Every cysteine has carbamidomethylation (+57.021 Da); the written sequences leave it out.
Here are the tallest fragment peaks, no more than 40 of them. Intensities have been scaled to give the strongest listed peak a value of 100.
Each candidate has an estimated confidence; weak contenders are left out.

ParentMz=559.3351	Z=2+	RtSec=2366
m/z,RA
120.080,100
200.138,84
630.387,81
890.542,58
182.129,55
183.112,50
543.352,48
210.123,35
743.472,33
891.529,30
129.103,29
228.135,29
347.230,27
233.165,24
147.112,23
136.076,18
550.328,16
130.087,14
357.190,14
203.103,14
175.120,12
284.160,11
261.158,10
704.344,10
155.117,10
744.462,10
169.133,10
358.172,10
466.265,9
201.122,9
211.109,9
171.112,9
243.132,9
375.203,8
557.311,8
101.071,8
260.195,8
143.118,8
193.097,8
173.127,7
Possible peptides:
1. QVFISPVSLK (prob. 0.99)
Mods: none; Elemental formula: C53H88N12O14; Matched intensity: 78%; Bond coverage: 7 of 9
Interpreted peaks:
a1	101.071
imm(F)	120.080
y1-H2O	129.103
y1-NH3	130.087
y1	147.112
int. IS-CO	173.127
int. IS-H2O	183.112
a2	200.138
int. IS	201.122
b2-H2O	210.123
b2-NH3	211.109
b2	228.135
int. FI-CO	233.165
y2	260.195
int. FI	261.158
int. SPV	284.160
y3	347.230
b3-H2O	357.190
b3-NH3	358.172
b3	375.203
y5	543.352
p-H2O++	550.328
b5-H2O	557.311
y6	630.387
y7	743.472
y8	890.542

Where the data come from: Sample: Arabidopsis thaliana. Conditions of this sample: strain: Col-0; material: seedling nuclei; time: 15-day-old seedlings; medium: MS medium with 1% sucrose; extract: nuclear protein extract. The digest was prepared with trypsin. Acquired on Q Exactive Plus.